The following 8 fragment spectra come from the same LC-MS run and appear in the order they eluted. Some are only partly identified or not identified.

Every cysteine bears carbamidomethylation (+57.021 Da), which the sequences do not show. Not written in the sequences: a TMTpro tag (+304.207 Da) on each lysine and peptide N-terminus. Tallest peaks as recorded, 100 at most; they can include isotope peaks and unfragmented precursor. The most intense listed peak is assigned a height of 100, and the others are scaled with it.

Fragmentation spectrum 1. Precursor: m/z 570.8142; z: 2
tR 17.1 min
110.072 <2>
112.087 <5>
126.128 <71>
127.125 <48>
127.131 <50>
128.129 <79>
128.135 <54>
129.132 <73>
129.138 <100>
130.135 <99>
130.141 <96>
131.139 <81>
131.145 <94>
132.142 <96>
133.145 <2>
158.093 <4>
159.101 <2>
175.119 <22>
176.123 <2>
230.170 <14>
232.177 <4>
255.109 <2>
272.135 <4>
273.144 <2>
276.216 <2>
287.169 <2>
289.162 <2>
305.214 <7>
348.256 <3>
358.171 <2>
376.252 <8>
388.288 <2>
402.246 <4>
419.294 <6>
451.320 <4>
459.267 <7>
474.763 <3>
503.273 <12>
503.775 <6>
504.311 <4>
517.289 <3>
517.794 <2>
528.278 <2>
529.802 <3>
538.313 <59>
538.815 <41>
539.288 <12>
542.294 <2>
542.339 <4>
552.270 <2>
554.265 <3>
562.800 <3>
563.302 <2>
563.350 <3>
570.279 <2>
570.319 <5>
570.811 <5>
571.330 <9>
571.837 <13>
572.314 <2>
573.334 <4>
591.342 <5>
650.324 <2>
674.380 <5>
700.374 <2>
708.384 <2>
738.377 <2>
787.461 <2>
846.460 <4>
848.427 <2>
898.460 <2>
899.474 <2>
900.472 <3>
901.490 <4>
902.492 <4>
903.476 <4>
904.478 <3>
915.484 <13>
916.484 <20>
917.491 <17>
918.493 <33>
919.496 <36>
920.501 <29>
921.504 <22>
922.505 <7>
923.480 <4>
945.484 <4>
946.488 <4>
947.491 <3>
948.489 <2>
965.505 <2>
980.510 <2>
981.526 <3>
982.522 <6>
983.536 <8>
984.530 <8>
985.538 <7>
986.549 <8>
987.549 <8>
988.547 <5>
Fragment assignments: 175.12 [y1 +R], 289.16 [y2 +N], 402.25 [y3 +L], 376.25 [b1 +A], 504.31 [b2 +Q], 591.34 [b3 +S], 738.38 [b4 +M[Oxidation]], 965.51 [b6 +LN], 158.09 [y1-NH3], 272.14 [y2-NH3], 572.31 [y5-CH4SO], 700.37 [y6-CH4SO], 573.33 [b3-H2O], 674.38 [b4-CH4SO], 787.46 [b5-CH4SO], 348.26 [a1], 563.35 [a3], 538.31 [p-CH4SO(2+)], 112.09 [imm. R-NH3], 305.21 [intact tag], 126.13 [reporter], 127.13 [reporter], 127.13 [reporter], 128.13 [reporter], 128.14 [reporter], 129.13 [reporter], 129.14 [reporter], 130.14 [reporter], 130.14 [reporter], 131.14 [reporter], 131.15 [reporter], 132.14 [reporter], 133.15 [reporter], 176.12 [y1 13C], 538.82 [p-CH4SO(2+) 13C]
Likeliest peptide: AQSM[Oxidation]LNR picked at isotope +1
Estimated confidence: 0.80
Competing matches: none of these, 0.20

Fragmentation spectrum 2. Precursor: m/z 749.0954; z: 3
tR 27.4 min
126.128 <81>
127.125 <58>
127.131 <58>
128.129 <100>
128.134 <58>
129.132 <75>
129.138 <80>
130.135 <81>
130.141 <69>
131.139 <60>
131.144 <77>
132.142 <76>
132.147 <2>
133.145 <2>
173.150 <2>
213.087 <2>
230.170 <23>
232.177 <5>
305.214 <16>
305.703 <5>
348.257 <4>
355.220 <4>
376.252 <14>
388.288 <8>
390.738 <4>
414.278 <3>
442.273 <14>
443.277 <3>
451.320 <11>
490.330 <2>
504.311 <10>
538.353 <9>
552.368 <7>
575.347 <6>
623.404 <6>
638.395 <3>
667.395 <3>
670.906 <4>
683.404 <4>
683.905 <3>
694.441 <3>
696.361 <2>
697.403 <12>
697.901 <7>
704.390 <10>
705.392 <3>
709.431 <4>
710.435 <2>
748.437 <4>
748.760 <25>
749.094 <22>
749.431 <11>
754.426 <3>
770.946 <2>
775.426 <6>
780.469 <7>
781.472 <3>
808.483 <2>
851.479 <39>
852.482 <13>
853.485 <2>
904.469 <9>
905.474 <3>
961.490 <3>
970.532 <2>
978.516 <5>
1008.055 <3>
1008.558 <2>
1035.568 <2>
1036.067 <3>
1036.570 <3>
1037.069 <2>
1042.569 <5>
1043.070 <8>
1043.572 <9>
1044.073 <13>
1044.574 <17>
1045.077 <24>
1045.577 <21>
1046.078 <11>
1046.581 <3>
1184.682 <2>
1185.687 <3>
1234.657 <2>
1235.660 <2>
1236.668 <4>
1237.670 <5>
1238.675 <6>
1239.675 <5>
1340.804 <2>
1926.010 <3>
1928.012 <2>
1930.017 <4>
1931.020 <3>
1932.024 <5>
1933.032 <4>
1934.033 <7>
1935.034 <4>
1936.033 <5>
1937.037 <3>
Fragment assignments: 451.32 [y1 +K], 538.35 [y2 +S], 667.40 [y3 +E], 754.43 [y4 +S], 851.48 [y5 +P], 1340.80 [y7 +GK], 670.91 [y7(2+)], 770.95 [y9(2+) +AE], 376.25 [b1 +A], 504.31 [b2 +Q], 575.35 [b3 +A], 704.39 [b4 +E], 775.43 [b5 +A], 904.47 [b6 +E], 961.49 [b7 +G], 697.40 [b8(2+) +K], 348.26 [a1], 748.76 [p(3+)], 305.21 [intact tag], 126.13 [reporter], 127.13 [reporter], 127.13 [reporter], 128.13 [reporter], 128.13 [reporter], 129.13 [reporter], 129.14 [reporter], 130.14 [reporter], 130.14 [reporter], 131.14 [reporter], 131.14 [reporter], 132.14 [reporter], 132.15 [reporter], 133.15 [reporter], 697.90 [b8(2+) 13C], 705.39 [b4 13C], 749.09 [p(3+) 13C], 749.43 [p(3+) 13C2], 852.48 [y5 13C], 853.49 [y5 13C2], 905.47 [b6 13C]
Likeliest peptide: AQAEAEGKPSESK picked at isotope +1
Estimated confidence: 0.99

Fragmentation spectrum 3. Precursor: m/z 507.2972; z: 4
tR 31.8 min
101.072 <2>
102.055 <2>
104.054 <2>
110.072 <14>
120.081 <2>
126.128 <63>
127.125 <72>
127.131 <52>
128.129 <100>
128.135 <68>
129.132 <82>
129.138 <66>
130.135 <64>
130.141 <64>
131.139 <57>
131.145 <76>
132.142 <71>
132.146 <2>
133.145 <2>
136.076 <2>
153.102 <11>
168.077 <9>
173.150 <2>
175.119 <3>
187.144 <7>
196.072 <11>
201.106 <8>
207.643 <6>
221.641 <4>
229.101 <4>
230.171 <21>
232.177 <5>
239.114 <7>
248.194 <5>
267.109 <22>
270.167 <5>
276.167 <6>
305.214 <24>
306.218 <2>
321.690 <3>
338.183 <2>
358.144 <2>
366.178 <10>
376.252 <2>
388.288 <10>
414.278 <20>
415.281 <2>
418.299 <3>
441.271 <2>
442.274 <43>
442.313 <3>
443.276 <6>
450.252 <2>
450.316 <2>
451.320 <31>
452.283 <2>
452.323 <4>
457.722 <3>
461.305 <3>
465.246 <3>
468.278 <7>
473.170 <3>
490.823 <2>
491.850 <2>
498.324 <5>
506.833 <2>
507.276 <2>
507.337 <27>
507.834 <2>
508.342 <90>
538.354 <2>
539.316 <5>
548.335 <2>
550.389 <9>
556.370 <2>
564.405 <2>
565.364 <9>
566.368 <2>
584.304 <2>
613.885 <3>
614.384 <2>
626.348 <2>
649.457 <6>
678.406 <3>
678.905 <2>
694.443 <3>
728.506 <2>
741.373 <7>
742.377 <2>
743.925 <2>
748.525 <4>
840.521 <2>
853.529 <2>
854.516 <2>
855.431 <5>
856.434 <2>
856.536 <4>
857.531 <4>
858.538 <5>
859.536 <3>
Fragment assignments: 451.32 [y1 +K], 442.31 [y2(2+) +K], 491.85 [y3(2+) +V], 556.37 [y4(2+) +E], 613.89 [y5(2+) +D], 678.41 [y6(2+) +E], 743.93 [y7(2+) +M], 442.27 [b1 +H], 221.64 [b1(2+)], 270.17 [b2(2+) +P], 457.72 [b5(2+) +MED], 414.28 [a1], 358.14 [int PME], 473.17 [int PMED], 102.06 [imm. E], 104.05 [imm. M], 110.07 [imm. H], 305.21 [intact tag], 126.13 [reporter], 127.13 [reporter], 127.13 [reporter], 128.13 [reporter], 128.14 [reporter], 129.13 [reporter], 129.14 [reporter], 130.14 [reporter], 130.14 [reporter], 131.14 [reporter], 131.15 [reporter], 132.14 [reporter], 132.15 [reporter], 133.15 [reporter], 306.22 [intact tag 13C], 415.28 [a1 13C], 443.28 [b1 13C], 452.32 [y1 13C], 614.38 [y5(2+) 13C], 678.91 [y6(2+) 13C]
Likeliest peptide: HPMEDEVKK picked at isotope +1
Estimated confidence: 0.99

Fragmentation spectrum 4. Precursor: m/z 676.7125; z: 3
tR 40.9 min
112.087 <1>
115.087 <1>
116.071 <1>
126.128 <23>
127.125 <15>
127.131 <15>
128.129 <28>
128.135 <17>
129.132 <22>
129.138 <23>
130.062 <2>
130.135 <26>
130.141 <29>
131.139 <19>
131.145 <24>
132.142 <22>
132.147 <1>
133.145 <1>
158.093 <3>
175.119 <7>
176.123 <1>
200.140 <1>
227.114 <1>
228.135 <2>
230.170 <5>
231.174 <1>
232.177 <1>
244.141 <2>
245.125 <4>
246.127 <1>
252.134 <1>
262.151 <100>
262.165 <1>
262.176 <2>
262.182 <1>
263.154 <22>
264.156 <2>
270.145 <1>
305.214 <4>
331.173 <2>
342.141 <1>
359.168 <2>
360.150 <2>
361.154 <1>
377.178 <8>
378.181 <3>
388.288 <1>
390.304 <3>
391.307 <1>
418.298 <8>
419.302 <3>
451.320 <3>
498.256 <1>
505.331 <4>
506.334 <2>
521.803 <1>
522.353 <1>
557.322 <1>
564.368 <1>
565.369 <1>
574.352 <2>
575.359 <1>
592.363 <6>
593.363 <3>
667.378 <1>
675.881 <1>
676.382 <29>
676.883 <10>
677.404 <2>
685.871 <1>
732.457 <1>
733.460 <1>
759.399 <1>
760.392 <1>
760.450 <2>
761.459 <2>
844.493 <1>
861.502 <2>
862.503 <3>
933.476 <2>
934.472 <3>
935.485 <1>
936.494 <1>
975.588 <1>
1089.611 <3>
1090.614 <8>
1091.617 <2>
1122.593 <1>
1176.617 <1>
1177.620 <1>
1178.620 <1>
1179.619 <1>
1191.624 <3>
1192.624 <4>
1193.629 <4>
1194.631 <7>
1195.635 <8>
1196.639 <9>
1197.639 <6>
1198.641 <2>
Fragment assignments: 451.32 [y1 +K], 522.35 [y2 +A], 1196.64 [y9], 418.30 [b1 +L], 760.45 [b4 +RGE], 1177.62 [b8], 505.33 [y2-NH3], 761.46 [y5-H2O], 1179.62 [y9-NH3], 390.30 [a1], 112.09 [imm. R-NH3], 305.21 [intact tag], 126.13 [reporter], 127.13 [reporter], 127.13 [reporter], 128.13 [reporter], 128.14 [reporter], 129.13 [reporter], 129.14 [reporter], 130.14 [reporter], 130.14 [reporter], 131.14 [reporter], 131.15 [reporter], 132.14 [reporter], 132.15 [reporter], 133.15 [reporter], 391.31 [a1 13C], 419.30 [b1 13C], 506.33 [y2-NH3 13C], 1178.62 [b8 13C], 1197.64 [y9 13C], 1198.64 [y9 13C2]
Likeliest peptide: LRGEAM[Oxidation]QAAADAAK picked at isotope +1
Estimated confidence: 0.60
Competing matches: SISKIQDGVNDSR picked at isotope +1, 0.10; none of these, 0.30
Different peptides fit this precursor.

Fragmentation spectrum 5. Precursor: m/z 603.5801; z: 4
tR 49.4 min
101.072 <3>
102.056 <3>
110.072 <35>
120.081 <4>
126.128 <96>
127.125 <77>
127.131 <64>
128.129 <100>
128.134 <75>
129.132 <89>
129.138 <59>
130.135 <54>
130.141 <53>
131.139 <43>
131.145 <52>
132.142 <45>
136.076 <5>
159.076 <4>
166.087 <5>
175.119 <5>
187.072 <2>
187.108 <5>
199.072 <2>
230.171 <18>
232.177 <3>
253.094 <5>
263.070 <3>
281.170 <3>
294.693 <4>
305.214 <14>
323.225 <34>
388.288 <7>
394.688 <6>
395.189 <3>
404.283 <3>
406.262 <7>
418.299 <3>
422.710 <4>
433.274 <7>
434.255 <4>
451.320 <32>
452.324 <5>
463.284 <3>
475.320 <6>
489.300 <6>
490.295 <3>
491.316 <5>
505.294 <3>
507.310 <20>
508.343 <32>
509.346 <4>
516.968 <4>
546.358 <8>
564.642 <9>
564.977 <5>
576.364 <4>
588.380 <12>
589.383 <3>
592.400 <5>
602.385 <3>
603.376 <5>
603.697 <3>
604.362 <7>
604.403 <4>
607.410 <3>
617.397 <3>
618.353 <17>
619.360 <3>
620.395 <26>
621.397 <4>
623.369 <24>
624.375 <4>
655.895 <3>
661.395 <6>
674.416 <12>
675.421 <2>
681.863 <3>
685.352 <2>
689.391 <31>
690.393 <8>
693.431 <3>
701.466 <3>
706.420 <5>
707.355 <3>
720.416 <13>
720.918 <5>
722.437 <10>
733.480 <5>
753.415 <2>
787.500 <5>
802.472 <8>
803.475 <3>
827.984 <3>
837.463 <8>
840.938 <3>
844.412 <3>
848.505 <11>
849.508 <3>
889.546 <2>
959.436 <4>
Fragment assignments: 451.32 [y1 +K], 588.38 [y2 +H], 294.69 [y2(2+)], 701.47 [y3 +L], 889.55 [y5 +ST], 681.86 [y10(2+)], 433.27 [b1 +Q], 618.35 [b4 +AGG], 689.39 [b5 +A], 802.47 [b6 +I], 661.40 [a5], 101.07 [imm. Q], 110.07 [imm. H], 305.21 [intact tag], 126.13 [reporter], 127.13 [reporter], 127.13 [reporter], 128.13 [reporter], 128.13 [reporter], 129.13 [reporter], 129.14 [reporter], 130.14 [reporter], 130.14 [reporter], 131.14 [reporter], 131.15 [reporter], 132.14 [reporter], 452.32 [y1 13C], 589.38 [y2 13C], 619.36 [b4 13C], 690.39 [b5 13C], 803.48 [b6 13C]
Likeliest peptide: QAGGAIVM[Oxidation]DADATSTLHK picked at isotope +1
Estimated confidence: 0.99

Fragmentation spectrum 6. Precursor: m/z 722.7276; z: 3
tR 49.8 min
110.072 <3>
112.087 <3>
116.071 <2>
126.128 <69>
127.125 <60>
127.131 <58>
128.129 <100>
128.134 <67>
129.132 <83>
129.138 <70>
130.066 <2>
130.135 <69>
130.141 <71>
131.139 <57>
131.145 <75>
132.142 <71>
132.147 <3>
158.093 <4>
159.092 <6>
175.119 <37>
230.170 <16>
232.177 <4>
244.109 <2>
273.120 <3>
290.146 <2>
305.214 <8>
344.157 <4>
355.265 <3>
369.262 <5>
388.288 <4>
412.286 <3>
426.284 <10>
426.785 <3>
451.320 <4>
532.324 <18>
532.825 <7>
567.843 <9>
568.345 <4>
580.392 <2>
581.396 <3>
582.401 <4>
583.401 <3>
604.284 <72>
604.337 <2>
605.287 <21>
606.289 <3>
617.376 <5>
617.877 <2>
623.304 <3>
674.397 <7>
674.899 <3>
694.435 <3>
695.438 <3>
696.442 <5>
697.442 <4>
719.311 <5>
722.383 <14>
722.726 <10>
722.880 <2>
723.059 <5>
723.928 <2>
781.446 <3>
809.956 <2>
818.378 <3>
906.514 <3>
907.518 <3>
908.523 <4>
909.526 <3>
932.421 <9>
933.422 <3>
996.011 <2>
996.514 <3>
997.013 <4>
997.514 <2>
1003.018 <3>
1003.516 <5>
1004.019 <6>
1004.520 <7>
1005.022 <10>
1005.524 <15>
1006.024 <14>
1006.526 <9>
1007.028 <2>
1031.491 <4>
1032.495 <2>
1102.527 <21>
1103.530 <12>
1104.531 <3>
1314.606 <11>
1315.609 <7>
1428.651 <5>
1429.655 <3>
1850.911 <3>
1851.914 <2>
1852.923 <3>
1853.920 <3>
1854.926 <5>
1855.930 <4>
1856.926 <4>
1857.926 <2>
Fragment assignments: 175.12 [y1 +R], 290.15 [y2 +D], 604.28 [y5 +GWA], 719.31 [y6 +D], 818.38 [y7 +V], 932.42 [y8 +N], 1031.49 [y9 +V], 1102.53 [y10 +A], 1314.61 [y12 +PD], 1428.65 [y13 +N], 369.26 [b1(2+) +K], 426.28 [b2(2+) +N], 532.32 [b4(2+) +PD], 567.84 [b5(2+) +A], 617.38 [b6(2+) +V], 674.40 [b7(2+) +N], 781.45 [b9(2+) +VD], 809.96 [b10(2+) +G], 158.09 [y1-NH3], 273.12 [y2-NH3], 344.16 [y3-NH3], 244.11 [int GW], 112.09 [imm. R-NH3], 159.09 [imm. W], 305.21 [intact tag], 126.13 [reporter], 127.13 [reporter], 127.13 [reporter], 128.13 [reporter], 128.13 [reporter], 129.13 [reporter], 129.14 [reporter], 130.14 [reporter], 130.14 [reporter], 131.14 [reporter], 131.15 [reporter], 132.14 [reporter], 132.15 [reporter], 426.79 [b2(2+) 13C], 532.83 [b4(2+) 13C], 568.35 [b5(2+) 13C], 605.29 [y5 13C], 606.29 [y5 13C2], 617.88 [b6(2+) 13C], 674.90 [b7(2+) 13C], 933.42 [y8 13C], 1032.50 [y9 13C], 1103.53 [y10 13C], 1104.53 [y10 13C2], 1315.61 [y12 13C], 1429.66 [y13 13C]
Likeliest peptide: KNPDAVNVDGWADR picked at isotope +1
Estimated confidence: 0.99

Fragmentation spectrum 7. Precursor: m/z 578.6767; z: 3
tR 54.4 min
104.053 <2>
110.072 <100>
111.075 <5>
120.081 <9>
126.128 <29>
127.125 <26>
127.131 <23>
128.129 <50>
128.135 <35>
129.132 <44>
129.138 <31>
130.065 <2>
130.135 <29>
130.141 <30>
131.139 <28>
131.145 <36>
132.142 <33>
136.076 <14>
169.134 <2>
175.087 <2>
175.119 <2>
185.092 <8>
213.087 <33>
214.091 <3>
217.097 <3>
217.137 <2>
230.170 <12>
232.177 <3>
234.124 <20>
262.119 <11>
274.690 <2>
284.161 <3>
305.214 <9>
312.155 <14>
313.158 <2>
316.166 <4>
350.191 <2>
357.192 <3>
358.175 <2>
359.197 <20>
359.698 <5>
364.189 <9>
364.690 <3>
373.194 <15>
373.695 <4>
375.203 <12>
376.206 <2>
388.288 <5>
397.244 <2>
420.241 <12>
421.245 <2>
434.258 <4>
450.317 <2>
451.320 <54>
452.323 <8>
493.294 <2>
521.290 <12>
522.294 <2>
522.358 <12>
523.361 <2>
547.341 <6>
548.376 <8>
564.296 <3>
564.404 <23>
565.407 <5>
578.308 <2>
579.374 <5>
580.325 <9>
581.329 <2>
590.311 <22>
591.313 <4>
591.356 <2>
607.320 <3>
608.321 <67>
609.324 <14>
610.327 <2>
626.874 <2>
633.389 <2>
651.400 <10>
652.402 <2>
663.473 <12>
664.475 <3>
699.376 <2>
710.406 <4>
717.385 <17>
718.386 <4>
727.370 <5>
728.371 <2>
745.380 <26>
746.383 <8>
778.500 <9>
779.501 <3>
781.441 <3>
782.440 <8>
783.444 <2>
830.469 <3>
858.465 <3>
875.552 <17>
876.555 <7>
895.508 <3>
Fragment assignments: 451.32 [y1 +K], 564.40 [y2 +L], 663.47 [y3 +V], 778.50 [y4 +D], 875.55 [y5 +P], 420.24 [b1 +D], 521.29 [b2 +T], 608.32 [b3 +S], 745.38 [b4 +H], 373.19 [b4(2+)], 858.47 [b5 +I], 590.31 [b3-H2O], 727.37 [b4-H2O], 364.19 [b4-H2O(2+)], 493.29 [a2], 580.33 [a3], 717.39 [a4], 830.47 [a5], 185.09 [int PD-CO], 213.09 [int PD], 312.16 [int PDV], 110.07 [imm. H], 305.21 [intact tag], 126.13 [reporter], 127.13 [reporter], 127.13 [reporter], 128.13 [reporter], 128.14 [reporter], 129.13 [reporter], 129.14 [reporter], 130.14 [reporter], 130.14 [reporter], 131.14 [reporter], 131.15 [reporter], 132.14 [reporter], 111.08 [imm. H 13C], 214.09 [int PD 13C], 313.16 [int PDV 13C], 364.69 [b4-H2O(2+) 13C], 373.70 [b4(2+) 13C], 421.25 [b1 13C], 452.32 [y1 13C], 522.29 [b2 13C], 565.41 [y2 13C], 581.33 [a3 13C], 591.31 [b3-H2O 13C], 609.32 [b3 13C], 610.33 [b3 13C2], 664.48 [y3 13C], 718.39 [a4 13C], 728.37 [b4-H2O 13C], 746.38 [b4 13C], 779.50 [y4 13C], 876.56 [y5 13C]
Likeliest peptide: DTSHIPDVLK picked at isotope +1
Estimated confidence: 0.99

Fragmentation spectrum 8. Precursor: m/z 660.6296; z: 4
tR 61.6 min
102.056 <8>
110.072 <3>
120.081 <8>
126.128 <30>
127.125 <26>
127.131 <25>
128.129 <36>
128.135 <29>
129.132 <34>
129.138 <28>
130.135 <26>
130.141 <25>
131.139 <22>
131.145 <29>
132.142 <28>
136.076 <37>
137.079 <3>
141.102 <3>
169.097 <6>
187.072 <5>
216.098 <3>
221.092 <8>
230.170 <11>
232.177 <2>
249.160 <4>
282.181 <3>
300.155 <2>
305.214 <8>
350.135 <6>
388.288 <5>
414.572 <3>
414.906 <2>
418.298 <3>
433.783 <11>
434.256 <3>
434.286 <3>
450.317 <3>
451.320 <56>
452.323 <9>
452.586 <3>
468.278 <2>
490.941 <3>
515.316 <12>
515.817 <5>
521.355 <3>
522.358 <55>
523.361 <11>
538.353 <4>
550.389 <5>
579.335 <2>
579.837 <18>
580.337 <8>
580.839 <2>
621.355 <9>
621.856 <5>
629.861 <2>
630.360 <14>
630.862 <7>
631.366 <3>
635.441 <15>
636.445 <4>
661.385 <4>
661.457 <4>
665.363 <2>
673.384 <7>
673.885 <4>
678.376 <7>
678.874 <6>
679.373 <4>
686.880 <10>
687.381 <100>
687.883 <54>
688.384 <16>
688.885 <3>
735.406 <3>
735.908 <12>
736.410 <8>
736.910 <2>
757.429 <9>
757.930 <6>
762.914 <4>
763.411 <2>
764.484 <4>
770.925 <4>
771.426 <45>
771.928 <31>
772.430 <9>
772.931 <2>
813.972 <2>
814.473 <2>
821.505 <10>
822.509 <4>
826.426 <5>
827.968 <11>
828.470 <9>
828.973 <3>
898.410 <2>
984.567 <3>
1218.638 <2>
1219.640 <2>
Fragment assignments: 451.32 [y1 +K], 522.36 [y2 +A], 635.44 [y3 +L], 764.48 [y4 +E], 821.51 [y5 +G], 984.57 [y6 +Y], 434.26 [b1 +E], 433.78 [b2(2+) +K], 515.32 [b3(2+) +Y], 579.84 [b4(2+) +E], 630.36 [b5(2+) +T], 687.38 [b6(2+) +N], 735.91 [b7(2+) +P], 771.43 [b8(2+) +A], 827.97 [b9(2+) +L], 621.36 [b5-H2O(2+)], 678.38 [b6-H2O(2+)], 762.91 [b8-NH3(2+)], 141.10 [int PA-CO], 169.10 [int PA], 187.07 [int GE], 216.10 [int TN], 221.09 [int YG], 282.18 [int PAL], 300.16 [int GEL], 350.14 [int YGE], 102.06 [imm. E], 136.08 [imm. Y], 305.21 [intact tag], 126.13 [reporter], 127.13 [reporter], 127.13 [reporter], 128.13 [reporter], 128.14 [reporter], 129.13 [reporter], 129.14 [reporter], 130.14 [reporter], 130.14 [reporter], 131.14 [reporter], 131.15 [reporter], 132.14 [reporter], 137.08 [imm. Y 13C], 434.29 [b2(2+) 13C], 452.32 [y1 13C], 515.82 [b3(2+) 13C], 523.36 [y2 13C], 580.34 [b4(2+) 13C], 580.84 [b4(2+) 13C2], 621.86 [b5-H2O(2+) 13C], 630.86 [b5(2+) 13C], 631.37 [b5(2+) 13C2], 636.45 [y3 13C], 678.87 [b6-H2O(2+) 13C], 679.37 [b6-H2O(2+) 13C2], 687.88 [b6(2+) 13C], 688.38 [b6(2+) 13C2], 688.89 [b6(2+) 13C3], 736.41 [b7(2+) 13C], 736.91 [b7(2+) 13C2], 763.41 [b8-NH3(2+) 13C], 771.93 [b8(2+) 13C], 772.43 [b8(2+) 13C2], 772.93 [b8(2+) 13C3], 822.51 [y5 13C], 828.47 [b9(2+) 13C], 828.97 [b9(2+) 13C2]
Likeliest peptide: EKYETNPALYGELAK picked at isotope +1
Estimated confidence: 0.99

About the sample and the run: Derived from Arabidopsis thaliana. The sample: material: seedlings; medium: MS solid medium. Proteolysis was carried out with trypsin. Run on Q Exactive HF, fragmented with HCD.